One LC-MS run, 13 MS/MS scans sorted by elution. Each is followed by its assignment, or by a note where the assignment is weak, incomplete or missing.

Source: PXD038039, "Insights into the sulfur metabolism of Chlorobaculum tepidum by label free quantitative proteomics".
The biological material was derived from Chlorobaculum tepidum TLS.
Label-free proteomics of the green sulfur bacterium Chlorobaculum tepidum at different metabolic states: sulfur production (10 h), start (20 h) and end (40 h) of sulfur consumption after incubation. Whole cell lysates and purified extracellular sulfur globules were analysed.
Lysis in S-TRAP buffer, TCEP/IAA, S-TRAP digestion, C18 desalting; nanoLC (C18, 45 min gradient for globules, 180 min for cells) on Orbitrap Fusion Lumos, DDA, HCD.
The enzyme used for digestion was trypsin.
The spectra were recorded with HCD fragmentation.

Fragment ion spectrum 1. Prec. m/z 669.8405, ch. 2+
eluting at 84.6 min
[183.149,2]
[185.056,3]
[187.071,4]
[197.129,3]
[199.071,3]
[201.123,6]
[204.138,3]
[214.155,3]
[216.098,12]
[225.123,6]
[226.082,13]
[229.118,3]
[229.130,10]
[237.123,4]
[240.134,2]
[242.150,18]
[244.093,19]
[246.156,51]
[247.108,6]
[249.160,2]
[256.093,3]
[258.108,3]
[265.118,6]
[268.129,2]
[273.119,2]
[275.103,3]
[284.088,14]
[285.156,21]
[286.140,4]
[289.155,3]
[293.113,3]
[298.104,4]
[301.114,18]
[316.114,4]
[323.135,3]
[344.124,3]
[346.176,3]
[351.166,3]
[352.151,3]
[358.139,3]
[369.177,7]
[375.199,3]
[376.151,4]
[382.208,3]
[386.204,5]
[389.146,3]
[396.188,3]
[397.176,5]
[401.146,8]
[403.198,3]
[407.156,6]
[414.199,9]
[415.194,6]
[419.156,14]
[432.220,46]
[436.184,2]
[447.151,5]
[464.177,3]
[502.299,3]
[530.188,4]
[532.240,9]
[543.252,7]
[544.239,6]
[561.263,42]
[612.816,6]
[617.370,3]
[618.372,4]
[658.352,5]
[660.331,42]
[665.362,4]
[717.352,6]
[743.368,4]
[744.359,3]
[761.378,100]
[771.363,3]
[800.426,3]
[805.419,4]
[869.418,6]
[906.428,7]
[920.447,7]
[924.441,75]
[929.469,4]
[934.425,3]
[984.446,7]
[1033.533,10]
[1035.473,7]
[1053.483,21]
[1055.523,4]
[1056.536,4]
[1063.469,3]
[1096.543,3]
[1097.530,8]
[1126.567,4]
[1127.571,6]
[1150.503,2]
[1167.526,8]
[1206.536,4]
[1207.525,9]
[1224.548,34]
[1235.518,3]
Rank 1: (pyro)-QQGIEAAPGESIR
Match confidence: fairly confident
Modifications: cyclisation to pyroglutamate on the N-terminus
Elemental formula: C56H91N17O21
From protein: Flavinylation-associated cytochrome domain-containing protein (CT0275, Q8KFP7)
Stretches of unproven order: Q1-I4, P8-R13
Explained peaks: 658.352 (y6), 929.469 (y9), 800.426 (y8)

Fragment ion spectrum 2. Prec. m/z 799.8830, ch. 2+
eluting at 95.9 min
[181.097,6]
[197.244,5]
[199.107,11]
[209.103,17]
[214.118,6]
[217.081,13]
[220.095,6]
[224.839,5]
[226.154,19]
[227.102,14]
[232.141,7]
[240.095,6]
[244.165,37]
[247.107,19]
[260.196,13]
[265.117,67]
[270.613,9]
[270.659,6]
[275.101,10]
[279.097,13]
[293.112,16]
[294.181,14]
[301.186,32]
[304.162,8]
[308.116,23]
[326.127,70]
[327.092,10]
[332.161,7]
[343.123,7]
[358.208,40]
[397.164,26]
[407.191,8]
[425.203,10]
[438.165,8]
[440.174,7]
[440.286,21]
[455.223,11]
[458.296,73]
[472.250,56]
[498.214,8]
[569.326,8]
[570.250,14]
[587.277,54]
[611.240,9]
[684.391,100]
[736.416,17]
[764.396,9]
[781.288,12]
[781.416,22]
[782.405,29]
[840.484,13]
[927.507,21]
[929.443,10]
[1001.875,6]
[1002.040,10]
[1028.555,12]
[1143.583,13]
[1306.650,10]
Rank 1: EYYDTSGVPEPTLK
Match confidence: confident
Modifications: none
Elemental formula: C72H107N15O26
From protein: Ribosomal RNA small subunit methyltransferase A (rsmA, Q8KE87)
Stretches of unproven order: E1-Y2, G7-V8, P9-E10, P11-T12, L13-K14
Explained peaks: 684.391 (y6), 458.296 (y4), 265.117 (a2), 927.507 (y9), 440.286 (y4-H2O), 293.112 (b2), 840.484 (y8), 260.196 (y2), 1143.583 (y11), 1028.555 (y10), 425.203 (internal PEPT), 275.101 (b2-H2O), 1306.650 (y12), 569.326 (y5-H2O), 438.165 (b3-H2O)

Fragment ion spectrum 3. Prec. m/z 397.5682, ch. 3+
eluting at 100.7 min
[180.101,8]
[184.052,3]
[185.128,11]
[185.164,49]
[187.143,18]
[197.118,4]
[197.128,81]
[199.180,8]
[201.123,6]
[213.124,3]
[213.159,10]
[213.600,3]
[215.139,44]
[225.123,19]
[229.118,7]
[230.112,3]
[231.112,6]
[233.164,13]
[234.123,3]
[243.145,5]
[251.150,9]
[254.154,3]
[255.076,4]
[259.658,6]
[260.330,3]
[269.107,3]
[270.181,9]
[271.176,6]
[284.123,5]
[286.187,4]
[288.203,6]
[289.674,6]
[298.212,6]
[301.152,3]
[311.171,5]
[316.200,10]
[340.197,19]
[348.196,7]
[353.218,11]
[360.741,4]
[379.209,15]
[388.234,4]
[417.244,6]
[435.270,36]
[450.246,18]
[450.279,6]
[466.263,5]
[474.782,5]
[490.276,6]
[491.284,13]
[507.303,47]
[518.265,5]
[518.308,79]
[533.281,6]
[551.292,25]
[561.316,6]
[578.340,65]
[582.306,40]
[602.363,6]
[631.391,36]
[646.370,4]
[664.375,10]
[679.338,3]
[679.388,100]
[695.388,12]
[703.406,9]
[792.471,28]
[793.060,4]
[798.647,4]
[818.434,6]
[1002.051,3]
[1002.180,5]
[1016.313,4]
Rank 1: ELGVITAGFRK
Match confidence: confident
Modifications: none
Elemental formula: C54H91N15O15
From protein: Transcription termination factor Rho (rho, Q8KFQ8)
Stretches of unproven order: E1-L2, G3-V4, F9-K11
Explained peaks: 679.388 (y6), 578.340 (y5), 507.303 (y4), 215.139 (a2), 792.471 (y7), 225.123 (b2-H2O), 340.197 (y6^2+), 270.181 (internal LGV), 490.276 (y4-NH3), 561.316 (y5-NH3), 289.674 (y5^2+), 450.279 (y3), 474.782 (y9^2+), 286.187 (y2-NH3), 254.154 (y4^2+), 230.112 (internal TAG)

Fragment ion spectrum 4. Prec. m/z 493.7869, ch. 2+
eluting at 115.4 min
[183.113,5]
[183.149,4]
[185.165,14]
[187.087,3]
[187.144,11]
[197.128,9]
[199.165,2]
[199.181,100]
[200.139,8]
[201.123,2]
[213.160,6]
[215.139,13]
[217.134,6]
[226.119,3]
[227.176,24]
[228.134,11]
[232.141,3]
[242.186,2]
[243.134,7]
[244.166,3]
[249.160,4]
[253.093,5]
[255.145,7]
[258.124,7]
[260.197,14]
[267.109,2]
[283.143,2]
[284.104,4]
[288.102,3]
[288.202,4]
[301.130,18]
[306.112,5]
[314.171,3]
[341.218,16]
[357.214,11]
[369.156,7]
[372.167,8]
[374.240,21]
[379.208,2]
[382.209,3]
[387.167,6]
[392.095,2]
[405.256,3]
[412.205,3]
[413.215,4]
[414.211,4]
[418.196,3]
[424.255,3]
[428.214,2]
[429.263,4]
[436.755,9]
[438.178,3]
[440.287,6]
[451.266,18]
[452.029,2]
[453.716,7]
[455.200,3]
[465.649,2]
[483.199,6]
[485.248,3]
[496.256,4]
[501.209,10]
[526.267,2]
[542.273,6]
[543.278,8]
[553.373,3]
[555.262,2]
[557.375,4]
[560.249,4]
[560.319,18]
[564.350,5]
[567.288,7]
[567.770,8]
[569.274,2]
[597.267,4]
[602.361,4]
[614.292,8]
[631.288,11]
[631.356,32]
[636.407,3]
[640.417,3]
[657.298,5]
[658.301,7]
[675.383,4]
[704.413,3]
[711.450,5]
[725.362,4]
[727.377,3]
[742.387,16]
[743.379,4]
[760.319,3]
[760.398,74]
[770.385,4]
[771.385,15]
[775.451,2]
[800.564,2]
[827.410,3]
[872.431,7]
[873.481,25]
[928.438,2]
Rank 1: LLEAWNLK
Match confidence: confident
Modifications: none
Elemental formula: C47H75N11O12
From protein: Ribosomal RNA small subunit methyltransferase G (rsmG, Q8KAK0)
Stretches of unproven order: L7-K8
Explained peaks: 199.181 (a2), 760.398 (y6), 631.356 (y5), 873.481 (y7), 227.176 (b2), 374.240 (y3), 301.130 (internal WN), 560.319 (y4), 742.387 (y6-H2O), 260.197 (y2), 228.134 (internal NL), 357.214 (y3-NH3), 501.209 (internal EAWN), 372.167 (internal AWN), 200.139 (internal NL-CO), 369.156 (internal EAW-H2O), 258.124 (internal AW), 243.134 (internal LE), 387.167 (internal EAW), 414.211 (internal WNL), 743.379 (y6-NH3), 314.171 (internal LEA), 485.248 (internal AWNL), 727.377 (b6), 242.186 (y2-H2O)
Further peaks fit a co-eluting peptide: LTLDYFGR, 2+, precursor 492.76. Ions: 215.139 (b2), 232.141 (y2), 379.208 (y3), 542.273 (y4), 657.298 (y5), 770.385 (y6)

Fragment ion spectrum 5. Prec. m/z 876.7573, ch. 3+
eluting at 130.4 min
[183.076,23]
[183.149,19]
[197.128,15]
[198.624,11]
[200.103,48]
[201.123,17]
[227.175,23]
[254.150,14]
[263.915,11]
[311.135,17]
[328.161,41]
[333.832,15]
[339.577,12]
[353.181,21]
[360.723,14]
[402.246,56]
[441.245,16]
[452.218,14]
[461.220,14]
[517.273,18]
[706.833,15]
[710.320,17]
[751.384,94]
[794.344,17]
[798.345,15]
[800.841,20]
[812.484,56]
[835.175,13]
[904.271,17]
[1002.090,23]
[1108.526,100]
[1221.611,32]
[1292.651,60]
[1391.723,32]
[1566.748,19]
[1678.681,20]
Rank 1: AQQLQDTAAM(ox)YVALGGGWPHDGVAR
Match confidence: fairly confident
Modifications: oxidation on M10
Elemental formula: C114H174N34O36S
From protein: ABC-type export system, outer membrane channel protein (CT0554, Q8KEX8)
Stretches of unproven order: A1-Q2, Q5-Y11, G15-W18, P19-H20, G22-R25
Explained peaks: 1108.526 (y11), 751.384 (y7), 1292.651 (y13), 402.246 (y4), 200.103 (b2), 328.161 (b3), 1221.611 (y12), 1391.723 (y14), 183.076 (b2-NH3), 517.273 (y5), 311.135 (b3-NH3), 441.245 (b4)

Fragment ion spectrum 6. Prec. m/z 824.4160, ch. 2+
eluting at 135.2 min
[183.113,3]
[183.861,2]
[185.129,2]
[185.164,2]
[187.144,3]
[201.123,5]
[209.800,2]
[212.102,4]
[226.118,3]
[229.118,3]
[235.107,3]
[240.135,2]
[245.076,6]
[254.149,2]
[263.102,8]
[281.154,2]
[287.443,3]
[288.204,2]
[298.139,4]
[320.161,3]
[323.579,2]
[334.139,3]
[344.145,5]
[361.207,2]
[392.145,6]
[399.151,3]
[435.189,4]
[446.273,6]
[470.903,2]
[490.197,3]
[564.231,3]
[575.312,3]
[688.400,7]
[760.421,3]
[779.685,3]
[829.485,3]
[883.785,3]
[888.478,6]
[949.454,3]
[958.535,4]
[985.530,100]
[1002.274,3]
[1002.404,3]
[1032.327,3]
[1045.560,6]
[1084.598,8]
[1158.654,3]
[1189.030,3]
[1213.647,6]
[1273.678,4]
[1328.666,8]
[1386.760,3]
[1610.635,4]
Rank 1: TAFDEVPAELETVAR
Match confidence: confident
Modifications: none
Elemental formula: C72H114N18O26
From protein: ABC transporter, permease protein (CT0669, Q8KEL9)
Stretches of unproven order: T1-F3, A8-E9, T12-R15
Explained peaks: 985.530 (y9), 1084.598 (y10), 1328.666 (y12), 263.102 (internal FD), 688.400 (y6), 392.145 (internal FDE), 1213.647 (y11), 888.478 (y8), 245.076 (internal DE), 446.273 (y4), 201.123 (internal TV), 344.145 (internal DEV), 435.189 (b4), 298.139 (internal PAE), 564.231 (b5), 229.118 (internal EV), 575.312 (y5), 334.139 (internal AFD), 235.107 (internal FD-CO), 183.113 (internal TV-H2O), 320.161 (b3)

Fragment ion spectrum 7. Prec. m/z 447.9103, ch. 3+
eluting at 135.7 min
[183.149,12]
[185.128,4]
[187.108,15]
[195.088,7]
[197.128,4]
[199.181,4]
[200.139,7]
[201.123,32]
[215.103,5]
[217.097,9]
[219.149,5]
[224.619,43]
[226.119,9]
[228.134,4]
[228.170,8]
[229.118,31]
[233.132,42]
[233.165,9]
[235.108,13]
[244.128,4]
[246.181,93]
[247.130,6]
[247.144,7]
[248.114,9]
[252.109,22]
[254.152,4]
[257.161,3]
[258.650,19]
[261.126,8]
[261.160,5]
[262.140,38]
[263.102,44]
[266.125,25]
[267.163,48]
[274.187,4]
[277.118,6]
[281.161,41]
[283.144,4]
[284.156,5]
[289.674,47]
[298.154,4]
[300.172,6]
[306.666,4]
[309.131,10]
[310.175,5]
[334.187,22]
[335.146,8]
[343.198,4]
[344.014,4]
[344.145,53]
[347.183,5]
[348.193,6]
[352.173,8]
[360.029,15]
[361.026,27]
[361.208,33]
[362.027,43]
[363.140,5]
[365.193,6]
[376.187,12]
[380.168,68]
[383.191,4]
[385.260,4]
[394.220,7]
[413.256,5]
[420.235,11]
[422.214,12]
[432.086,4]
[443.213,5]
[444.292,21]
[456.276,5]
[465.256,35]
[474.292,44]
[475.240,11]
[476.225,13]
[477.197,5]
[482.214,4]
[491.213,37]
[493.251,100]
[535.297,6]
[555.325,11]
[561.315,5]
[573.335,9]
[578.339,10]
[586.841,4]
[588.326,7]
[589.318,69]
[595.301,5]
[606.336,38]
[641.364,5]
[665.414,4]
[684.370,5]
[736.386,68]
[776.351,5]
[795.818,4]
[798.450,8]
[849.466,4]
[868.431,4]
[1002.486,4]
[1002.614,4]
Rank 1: AGHNLLFDLDVK
Match confidence: confident
Modifications: none
Elemental formula: C61H96N16O18
From protein: Guanylate kinase (gmk, Q8KFS5)
Stretches of unproven order: A1-H3, V11-K12
Explained peaks: 493.251 (b5), 246.181 (y2), 589.318 (y5), 380.168 (b4), 736.386 (y6), 344.145 (internal DLD), 474.292 (y4), 606.336 (b6), 491.213 (internal FDLD), 465.256 (a5), 361.208 (y3), 266.125 (b3), 476.225 (b5-NH3), 376.187 (internal LFD), 422.214 (internal GHNL), 475.240 (b5-H2O), 309.131 (internal GHN), 578.339 (a6), 248.114 (b3-H2O), 352.173 (a4), 228.170 (y2-H2O), 588.326 (b6-H2O), 365.193 (internal HNL), 247.130 (b5^2+), 443.213 (internal DLDV), 363.140 (b4-NH3), 868.431 (b8), 343.198 (y3-H2O), 849.466 (y7)

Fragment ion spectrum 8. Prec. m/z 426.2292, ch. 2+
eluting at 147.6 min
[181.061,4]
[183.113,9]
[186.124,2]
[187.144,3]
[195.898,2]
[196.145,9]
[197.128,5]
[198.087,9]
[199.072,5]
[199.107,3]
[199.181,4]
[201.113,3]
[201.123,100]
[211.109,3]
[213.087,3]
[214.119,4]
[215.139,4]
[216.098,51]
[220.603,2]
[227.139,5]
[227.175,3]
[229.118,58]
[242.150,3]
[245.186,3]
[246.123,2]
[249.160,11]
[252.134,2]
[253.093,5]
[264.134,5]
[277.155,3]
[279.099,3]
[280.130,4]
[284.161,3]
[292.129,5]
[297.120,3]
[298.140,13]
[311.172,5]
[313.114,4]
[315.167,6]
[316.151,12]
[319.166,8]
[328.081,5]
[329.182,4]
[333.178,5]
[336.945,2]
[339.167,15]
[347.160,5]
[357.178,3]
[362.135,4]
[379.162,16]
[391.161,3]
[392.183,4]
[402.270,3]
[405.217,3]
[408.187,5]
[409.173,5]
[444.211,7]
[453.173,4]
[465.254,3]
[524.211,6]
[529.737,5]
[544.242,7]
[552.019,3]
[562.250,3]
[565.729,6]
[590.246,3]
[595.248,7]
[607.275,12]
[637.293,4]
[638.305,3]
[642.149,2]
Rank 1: DLSQYIL
Match confidence: fairly confident
Modifications: none
Elemental formula: C39H62N8O13
From protein: ATP-dependent protease ATPase subunit HslU (hslU, Q8KD63)
Stretches of unproven order: D1-L2
Explained peaks: 201.123 (a2), 229.118 (b2), 379.162 (internal SQY), 298.140 (b3-H2O), 316.151 (b3), 607.275 (b5), 444.211 (b4), 311.172 (internal LSQ-H2O), 329.182 (internal LSQ), 590.246 (b5-NH3), 405.217 (internal QYI), 245.186 (y2), 211.109 (b2-H2O), 227.175 (y2-H2O)

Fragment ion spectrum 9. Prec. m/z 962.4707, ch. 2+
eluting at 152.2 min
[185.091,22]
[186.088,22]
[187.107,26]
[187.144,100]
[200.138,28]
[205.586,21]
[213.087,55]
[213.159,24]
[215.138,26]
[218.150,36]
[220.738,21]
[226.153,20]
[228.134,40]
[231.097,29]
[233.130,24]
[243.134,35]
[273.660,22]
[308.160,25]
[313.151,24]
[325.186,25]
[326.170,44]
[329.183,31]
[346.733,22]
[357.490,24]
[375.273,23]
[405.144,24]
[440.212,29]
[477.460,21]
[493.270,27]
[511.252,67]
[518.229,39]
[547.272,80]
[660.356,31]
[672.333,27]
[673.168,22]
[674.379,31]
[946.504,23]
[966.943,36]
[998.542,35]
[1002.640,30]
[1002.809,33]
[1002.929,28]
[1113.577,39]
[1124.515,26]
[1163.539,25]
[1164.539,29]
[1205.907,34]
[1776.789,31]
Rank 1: ETLNAFADAM(ox)IAIAEEAK
Match confidence: tentative
Explained peaks: 547.272 (y5), 511.252 (b5-H2O), 213.087 (b2-H2O), 326.170 (b3-H2O), 1113.577 (y11-CH4SO), 218.150 (y2), 329.183 (y3-H2O), 660.356 (y6), 231.097 (b2), 440.212 (b4-H2O), 200.138 (y2-H2O), 405.144 (internal ADAM(ox))

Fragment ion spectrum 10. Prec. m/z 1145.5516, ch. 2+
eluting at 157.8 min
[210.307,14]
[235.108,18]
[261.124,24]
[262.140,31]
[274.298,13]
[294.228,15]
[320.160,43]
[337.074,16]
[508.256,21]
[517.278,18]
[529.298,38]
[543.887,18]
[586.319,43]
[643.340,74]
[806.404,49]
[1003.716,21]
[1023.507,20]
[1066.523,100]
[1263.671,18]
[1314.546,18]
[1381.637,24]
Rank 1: VGYLSFLESNNPYYGGPGIDK
Match confidence: fairly confident
Modifications: none
Elemental formula: C106H152N24O33
From protein: ATP-dependent zinc metalloprotease FtsH (ftsH-1, Q8KG41)
Stretches of unproven order: V1-Y3, L4-E8, S9-N11, P12-Y13, P17-I19, D20-K21
Explained peaks: 1066.523 (y10), 643.340 (y7), 806.404 (y8), 586.319 (y6), 320.160 (b3), 529.298 (y5), 262.140 (y2), 1381.637 (y13), 261.124 (internal PY), 235.108 (internal SF)

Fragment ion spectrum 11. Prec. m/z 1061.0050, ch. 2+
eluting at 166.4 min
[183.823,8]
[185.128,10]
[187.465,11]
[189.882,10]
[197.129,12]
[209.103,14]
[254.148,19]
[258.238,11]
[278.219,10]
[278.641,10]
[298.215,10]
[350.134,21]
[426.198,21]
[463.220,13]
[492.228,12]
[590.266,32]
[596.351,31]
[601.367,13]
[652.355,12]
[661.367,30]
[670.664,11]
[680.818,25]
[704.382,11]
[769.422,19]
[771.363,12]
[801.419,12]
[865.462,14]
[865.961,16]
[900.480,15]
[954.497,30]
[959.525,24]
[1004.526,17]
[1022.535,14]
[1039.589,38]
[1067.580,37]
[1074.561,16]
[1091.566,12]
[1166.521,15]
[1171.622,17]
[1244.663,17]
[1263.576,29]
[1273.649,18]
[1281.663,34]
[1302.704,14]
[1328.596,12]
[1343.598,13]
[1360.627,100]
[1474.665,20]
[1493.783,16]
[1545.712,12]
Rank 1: ADYILANPPFNISDWGGDR
Match confidence: fairly confident
Modifications: none
Elemental formula: C96H137N25O30
From protein: site-specific DNA-methyltransferase (adenine-specific) (hsdM-1, Q8KEL3)
Stretches of unproven order: A1-Y3, F10-D14, W15-R19
Explained peaks: 1360.627 (y12), 590.266 (y5), 1263.576 (y11), 680.818 (y12^2+), 350.134 (b3), 1474.665 (y13), 1166.521 (y10), 463.220 (b4), 1343.598 (y12-NH3), 1545.712 (y14), 298.215 (internal ILA)

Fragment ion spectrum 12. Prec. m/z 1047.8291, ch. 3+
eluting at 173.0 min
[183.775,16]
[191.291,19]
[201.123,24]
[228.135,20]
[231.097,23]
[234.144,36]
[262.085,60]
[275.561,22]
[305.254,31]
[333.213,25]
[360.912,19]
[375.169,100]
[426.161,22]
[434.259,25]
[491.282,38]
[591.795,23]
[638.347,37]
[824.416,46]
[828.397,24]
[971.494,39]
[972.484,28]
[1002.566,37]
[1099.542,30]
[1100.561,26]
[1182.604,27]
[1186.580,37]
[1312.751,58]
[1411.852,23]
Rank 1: M(ox)NIYIGNLDYNVTEADLSGAFGEFGTVSK
Match confidence: fairly confident
Modifications: oxidation on M1
Elemental formula: C139H209N33O48S
From protein: RNA-binding protein (CT1904.1, Q4W536)
Stretches of unproven order: M1-N2, Y4-L17, G19-A20, G22-E23, S28-K29
Explained peaks: 375.169 (b3), 262.085 (b2), 824.416 (y8), 971.494 (y9), 491.282 (y5), 1186.580 (y12), 638.347 (y6), 234.144 (y2), 1099.542 (y11), 434.259 (y4), 333.213 (y3), 201.123 (internal VT), 231.097 (internal TE), 228.135 (internal NI)

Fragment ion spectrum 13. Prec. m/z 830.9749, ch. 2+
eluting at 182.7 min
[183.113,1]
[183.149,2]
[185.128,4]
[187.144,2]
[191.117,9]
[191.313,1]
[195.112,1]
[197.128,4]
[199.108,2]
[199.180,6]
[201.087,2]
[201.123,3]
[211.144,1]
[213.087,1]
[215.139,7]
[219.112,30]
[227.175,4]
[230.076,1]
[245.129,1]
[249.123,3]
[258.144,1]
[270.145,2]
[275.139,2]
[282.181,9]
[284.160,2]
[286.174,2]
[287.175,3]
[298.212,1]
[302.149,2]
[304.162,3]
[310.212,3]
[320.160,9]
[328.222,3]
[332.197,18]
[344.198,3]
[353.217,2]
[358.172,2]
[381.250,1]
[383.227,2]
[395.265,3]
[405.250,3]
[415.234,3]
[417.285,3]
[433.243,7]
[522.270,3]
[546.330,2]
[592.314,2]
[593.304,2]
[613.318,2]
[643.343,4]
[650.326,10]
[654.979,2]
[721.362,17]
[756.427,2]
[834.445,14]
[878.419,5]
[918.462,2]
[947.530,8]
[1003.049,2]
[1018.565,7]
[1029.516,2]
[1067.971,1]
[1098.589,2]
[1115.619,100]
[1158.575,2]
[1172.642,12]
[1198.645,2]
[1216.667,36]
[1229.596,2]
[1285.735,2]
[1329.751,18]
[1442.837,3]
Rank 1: FAIITPALIAGAFAER
Match confidence: confident
Modifications: none
Elemental formula: C79H125N19O20
From protein: Ammonium transporter (amt-3, Q8KG35)
Stretches of unproven order: F1-A2, F13-A14, E15-R16
Explained peaks: 1115.619 (y11), 1216.667 (y12), 219.112 (b2), 1329.751 (y13), 332.197 (b3), 721.362 (y7), 834.445 (y8), 650.326 (y6), 282.181 (internal PAL), 191.117 (a2), 947.530 (y9), 1018.565 (y10), 215.139 (internal IT), 199.180 (internal II-CO), 227.175 (internal II), 185.128 (internal AI), 197.128 (internal IT-H2O), 310.212 (internal IIT-H2O), 304.162 (y2), 328.222 (internal IIT), 1442.837 (y14), 522.270 (y4), 395.265 (internal PALI), 593.304 (y5), 199.108 (internal TP), 270.145 (internal TPA), 383.227 (internal ITPA), 546.330 (b5), 187.144 (internal IT-CO), 358.172 (y3-NH3), 1098.589 (y11-NH3), 201.087 (internal AE), 298.212 (internal AII)